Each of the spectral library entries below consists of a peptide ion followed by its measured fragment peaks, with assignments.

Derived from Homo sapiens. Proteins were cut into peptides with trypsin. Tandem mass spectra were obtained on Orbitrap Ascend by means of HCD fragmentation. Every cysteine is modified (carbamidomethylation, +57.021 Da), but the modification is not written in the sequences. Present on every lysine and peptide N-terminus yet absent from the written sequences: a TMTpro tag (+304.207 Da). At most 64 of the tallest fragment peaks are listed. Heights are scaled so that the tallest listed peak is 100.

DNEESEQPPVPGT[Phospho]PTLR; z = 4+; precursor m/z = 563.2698
m/z=723.413, y=100, ion=y_7-H3PO4
m/z=663.326, y=76, ion=b_3
m/z=486.303, y=69, ion=y_4
m/z=821.390, y=67, ion=y_7
m/z=534.284, y=54, ion=b_2
m/z=792.368, y=49, ion=b_4
m/z=411.199, y=45, ion=y_7^2
m/z=1136.500, y=41, ion=b_7
m/z=294.181, y=39, ion=internal PPV
m/z=508.797, y=35, ion=y_10-H3PO4^2
m/z=557.786, y=34, ion=y_10^2
m/z=362.210, y=30, ion=y_7-H3PO4^2
m/z=285.173, y=30, ion=y_5-H3PO4^2
m/z=169.133, y=28, ion=internal PV-CO
m/z=420.241, y=27, ion=b_1
m/z=1008.443, y=26, ion=b_6
m/z=879.399, y=26, ion=b_5
m/z=217.082, y=20, ion=internal ES
m/z=861.390, y=20, ion=b_5-H2O
m/z=175.118, y=20, ion=y_1
m/z=626.361, y=20, ion=y_6-H3PO4
m/z=266.186, y=19
m/z=919.533, y=19, ion=y_9-H3PO4
m/z=1016.587, y=16, ion=y_10-H3PO4
m/z=336.095, y=15, ion=internal PGT[Phospho]
m/z=199.071, y=15, ion=internal ES-H2O
m/z=240.097, y=12, ion=internal EQ-H2O
m/z=741.423, y=12
m/z=243.655, y=12, ion=y_4^2
m/z=238.118, y=11
m/z=1118.491, y=11, ion=b_7-H2O
m/z=531.292, y=11
m/z=495.720, y=11
m/z=559.751, y=10
m/z=635.330, y=9, ion=a_3
m/z=345.140, y=9, ion=internal SEQ
m/z=679.388, y=8
m/z=1017.508, y=8, ion=y_9
m/z=197.128, y=8, ion=internal PV
m/z=195.112, y=8, ion=internal PP
m/z=189.086, y=8, ion=internal ES-CO
m/z=724.338, y=8, ion=y_6
m/z=263.652, y=8
m/z=241.081, y=8
m/z=569.340, y=8, ion=y_5-H3PO4
m/z=332.165, y=8
m/z=396.687, y=7
m/z=208.108, y=7
m/z=431.198, y=7
m/z=389.250, y=7, ion=y_3
m/z=258.108, y=7, ion=internal EQ
m/z=654.356, y=7
m/z=277.648, y=7
m/z=1108.508, y=7, ion=a_7
m/z=181.097, y=6
m/z=764.376, y=6, ion=a_4
m/z=990.432, y=6, ion=b_6-H2O
m/z=530.605, y=6
m/z=305.214, y=6, ion=cleaved tag
m/z=288.202, y=6, ion=y_2
m/z=323.654, y=5
m/z=1114.564, y=5, ion=y_10
m/z=440.204, y=5
m/z=313.684, y=5, ion=y_6-H3PO4^2
Certainty: near certain

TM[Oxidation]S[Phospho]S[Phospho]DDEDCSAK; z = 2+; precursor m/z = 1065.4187
m/z=967.440, y=100
m/z=935.441, y=98
m/z=1016.428, y=42, ion=p-H3PO4^2
m/z=984.429, y=34
m/z=958.435, y=29
m/z=769.418, y=23, ion=y_4
m/z=451.319, y=22, ion=y_1
m/z=926.436, y=22
m/z=976.444, y=22
m/z=944.446, y=21
m/z=406.261, y=16, ion=b_1
m/z=1128.514, y=14, ion=y_7
m/z=1013.487, y=14, ion=y_6
m/z=1709.742, y=11
m/z=230.170, y=11
m/z=522.356, y=11, ion=y_2
m/z=1007.422, y=11
m/z=1773.737, y=10
m/z=1016.509, y=9
m/z=305.213, y=9, ion=cleaved tag
m/z=1714.755, y=9
m/z=1708.744, y=9
m/z=1381.584, y=9
m/z=884.445, y=9, ion=y_5
m/z=1033.419, y=8, ion=p-CH4SO^2
m/z=1243.548, y=8, ion=y_8
m/z=609.389, y=7, ion=y_3
m/z=1778.760, y=7
m/z=975.421, y=7
m/z=489.298, y=6, ion=b_2-CH4SO
m/z=1312.562, y=6, ion=y_9-H3PO4
m/z=1777.746, y=6
m/z=995.477, y=6, ion=y_6-H2O
m/z=1165.464, y=6
m/z=1712.756, y=6
m/z=1772.748, y=6
m/z=1101.462, y=6
m/z=1025.433, y=6
m/z=622.318, y=5, ion=b_3-H3PO4
m/z=388.287, y=5
m/z=1464.626, y=5
m/z=993.433, y=5
m/z=1776.748, y=5
m/z=233.180, y=5
m/z=857.393, y=5
m/z=553.296, y=4, ion=b_2
m/z=548.372, y=4
m/z=949.430, y=4
m/z=691.341, y=4
m/z=1691.728, y=4
m/z=1056.404, y=4, ion=p-H2O^2
m/z=921.383, y=4
m/z=1707.750, y=3
m/z=742.369, y=3
m/z=1761.735, y=3
m/z=378.266, y=3, ion=a_1
m/z=1562.598, y=3
m/z=1528.617, y=3
m/z=849.416, y=3
m/z=1697.737, y=3
m/z=1755.727, y=3
m/z=1871.713, y=3
m/z=232.177, y=3
m/z=806.365, y=3
Certainty: near certain

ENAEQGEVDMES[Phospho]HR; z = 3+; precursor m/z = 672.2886
m/z=619.337, y=100, ion=b_3
m/z=748.379, y=95, ion=b_4
m/z=756.308, y=86, ion=y_6-H3PO4
m/z=548.299, y=74, ion=b_2
m/z=1041.440, y=70, ion=y_9-H3PO4
m/z=641.282, y=54, ion=y_5-H3PO4
m/z=855.376, y=53, ion=y_7-H3PO4
m/z=510.241, y=27, ion=y_4-H3PO4
m/z=175.119, y=26, ion=y_1
m/z=1062.500, y=25, ion=b_7
m/z=434.257, y=24, ion=b_1
m/z=876.437, y=21, ion=b_5
m/z=1152.473, y=21
m/z=312.177, y=21, ion=y_2
m/z=591.342, y=21, ion=a_3
m/z=467.233, y=20
m/z=984.419, y=17, ion=y_8-H3PO4
m/z=854.284, y=15, ion=y_6
m/z=720.384, y=15, ion=a_4
m/z=381.199, y=15, ion=y_3-H3PO4
m/z=933.459, y=15, ion=b_6
m/z=1169.498, y=12, ion=y_10-H3PO4
m/z=187.071, y=11, ion=internal GE
m/z=953.353, y=11, ion=y_7
m/z=374.693, y=11
m/z=1139.417, y=10, ion=y_9
m/z=298.103, y=10
m/z=240.098, y=9
m/z=315.129, y=9, ion=internal NAE
m/z=141.066, y=8
m/z=321.144, y=8, ion=y_5-H3PO4^2
m/z=186.087, y=8, ion=internal NA
m/z=428.192, y=8, ion=y_7-H3PO4^2
m/z=1023.430, y=7
m/z=1045.475, y=7, ion=b_7-NH3
m/z=576.249, y=7
m/z=310.172, y=7
m/z=305.214, y=7, ion=cleaved tag
m/z=297.119, y=7, ion=internal NAE-H2O
m/z=278.656, y=6
m/z=378.658, y=6, ion=y_6-H3PO4^2
m/z=169.060, y=6, ion=internal GE-H2O
m/z=618.333, y=6
m/z=966.408, y=5
m/z=739.265, y=5, ion=y_5
m/z=158.092, y=5, ion=y_1-NH3
m/z=576.741, y=5
m/z=916.432, y=5, ion=b_6-NH3
m/z=201.087, y=5, ion=internal AE
m/z=183.112, y=5
m/z=1276.597, y=5, ion=b_9
m/z=747.376, y=5
m/z=547.296, y=5
m/z=159.076, y=5, ion=internal GE-CO
m/z=1151.486, y=5
m/z=366.180, y=5
m/z=520.306, y=4, ion=a_2
m/z=1059.450, y=4
m/z=738.296, y=4
m/z=479.176, y=4, ion=y_3
m/z=287.661, y=4
m/z=521.224, y=4, ion=y_9-H3PO4^2
m/z=602.310, y=4, ion=b_3-NH3
m/z=848.442, y=4, ion=a_5
Certainty: near certain

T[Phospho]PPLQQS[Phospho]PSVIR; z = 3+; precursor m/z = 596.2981
m/z=229.158, y=100
m/z=563.637, y=95, ion=p-H3PO4^3
m/z=388.251, y=88
m/z=571.355, y=75, ion=y_5
m/z=175.119, y=56, ion=y_1
m/z=768.435, y=41, ion=y_7-H3PO4
m/z=485.304, y=37, ion=b_2-H3PO4
m/z=557.962, y=34
m/z=326.673, y=34
m/z=552.800, y=31
m/z=879.466, y=30
m/z=640.377, y=26, ion=y_6-H3PO4
m/z=288.202, y=24, ion=y_2
m/z=441.314, y=23
m/z=896.493, y=23, ion=y_8-H3PO4
m/z=451.319, y=22
m/z=552.367, y=21
m/z=486.228, y=19, ion=b_1
m/z=757.896, y=19
m/z=385.207, y=19
m/z=793.417, y=19, ion=b_4
m/z=277.684, y=18
m/z=751.408, y=16
m/z=695.441, y=16, ion=b_4-H3PO4
m/z=243.155, y=15
m/z=361.182, y=15
m/z=682.349, y=15
m/z=552.299, y=15
m/z=681.409, y=14
m/z=977.442, y=14, ion=y_8-NH3
m/z=557.635, y=14
m/z=664.865, y=14
m/z=584.372, y=14
m/z=750.425, y=13
m/z=300.118, y=12
m/z=374.235, y=11
m/z=522.356, y=11
m/z=787.393, y=10
m/z=474.303, y=10, ion=y_4
m/z=583.781, y=10
m/z=413.203, y=9
m/z=583.281, y=9, ion=b_2
m/z=556.378, y=9
m/z=320.692, y=8, ion=y_6-H3PO4^2
m/z=654.354, y=8
m/z=1009.576, y=8, ion=y_9-H3PO4
m/z=305.214, y=8, ion=cleaved tag
m/z=286.181, y=8, ion=y_5^2
m/z=921.476, y=7, ion=b_5
m/z=738.353, y=7, ion=y_6
m/z=667.446, y=7
m/z=878.483, y=7
m/z=375.716, y=7
m/z=848.402, y=7, ion=y_7-H2O
m/z=283.190, y=7
m/z=823.498, y=7, ion=b_5-H3PO4
m/z=849.387, y=7, ion=y_7-NH3
m/z=439.745, y=6
m/z=436.255, y=6, ion=internal PPLQ
m/z=549.631, y=6
m/z=250.118, y=6
m/z=376.207, y=6
m/z=651.400, y=6
m/z=424.704, y=6, ion=y_7-H2O^2
Certainty: near certain

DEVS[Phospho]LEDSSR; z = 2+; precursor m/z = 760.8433
m/z=711.854, y=100, ion=p-H3PO4^2
m/z=349.182, y=10, ion=y_3
m/z=720.859, y=10
m/z=1262.566, y=9
m/z=1267.584, y=9
m/z=1003.467, y=7, ion=y_9-H3PO4
m/z=702.849, y=5
m/z=1074.526, y=5, ion=b_7-H3PO4
m/z=1266.579, y=5
m/z=1261.566, y=5
m/z=1265.576, y=4
m/z=420.241, y=4, ion=b_1
m/z=175.119, y=3, ion=y_1
m/z=1250.565, y=3
m/z=464.209, y=3, ion=y_4
m/z=706.336, y=3, ion=y_6
m/z=874.425, y=3, ion=y_8-H3PO4
m/z=959.499, y=2, ion=b_6-H3PO4
m/z=1260.568, y=2
m/z=717.373, y=2, ion=b_4-H3PO4
m/z=549.283, y=2, ion=b_2
m/z=401.734, y=2
m/z=1245.550, y=2
m/z=1249.565, y=2
m/z=1244.550, y=2
m/z=985.455, y=1
m/z=1248.565, y=1
m/z=648.352, y=1, ion=b_3
m/z=830.456, y=1, ion=b_5-H3PO4
m/z=158.092, y=1, ion=y_1-NH3
m/z=1193.537, y=1
m/z=775.356, y=1, ion=y_7-H3PO4
m/z=230.170, y=1
m/z=593.252, y=1, ion=y_5
Certainty: near certain

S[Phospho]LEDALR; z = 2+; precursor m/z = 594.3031
m/z=545.314, y=100, ion=p-H3PO4^2
m/z=554.320, y=36
m/z=359.240, y=17, ion=y_3
m/z=175.119, y=13, ion=y_1
m/z=731.389, y=11, ion=b_4-H3PO4
m/z=929.483, y=11
m/z=934.503, y=10
m/z=928.484, y=9
m/z=933.499, y=8
m/z=120.081, y=6
m/z=932.494, y=5
m/z=802.425, y=5, ion=b_5-H3PO4
m/z=976.452, y=5
m/z=536.309, y=5
m/z=847.410, y=5
m/z=663.326, y=4
m/z=474.266, y=4, ion=y_4
m/z=451.319, y=4
m/z=374.235, y=4
m/z=716.392, y=4, ion=y_6
m/z=491.315, y=4
m/z=927.487, y=3
m/z=305.214, y=3, ion=cleaved tag
m/z=392.245, y=3
m/z=616.363, y=3, ion=b_3-H3PO4
m/z=749.400, y=3
m/z=622.301, y=2
m/z=535.267, y=2
m/z=911.462, y=2
m/z=829.363, y=2, ion=b_4
m/z=357.104, y=2
m/z=222.150, y=2
m/z=696.346, y=2
m/z=952.513, y=2
m/z=842.433, y=2
m/z=477.262, y=2
m/z=917.479, y=2
m/z=424.210, y=2
m/z=158.092, y=2, ion=y_1-NH3
m/z=230.170, y=2
m/z=915.517, y=2, ion=b_6-H3PO4
m/z=271.176, y=2, ion=y_2-NH3
m/z=136.075, y=2
m/z=487.319, y=2, ion=b_2-H3PO4
m/z=946.495, y=2
m/z=820.436, y=2
m/z=900.404, y=2, ion=b_5
m/z=388.287, y=2
m/z=785.414, y=2
m/z=839.426, y=1
m/z=625.309, y=1
m/z=948.452, y=1
m/z=585.298, y=1, ion=b_2
m/z=248.193, y=1
m/z=1074.430, y=1
m/z=951.507, y=1
m/z=420.241, y=1
m/z=548.301, y=1
m/z=916.482, y=1
m/z=945.388, y=1
m/z=634.373, y=1
Certainty: near certain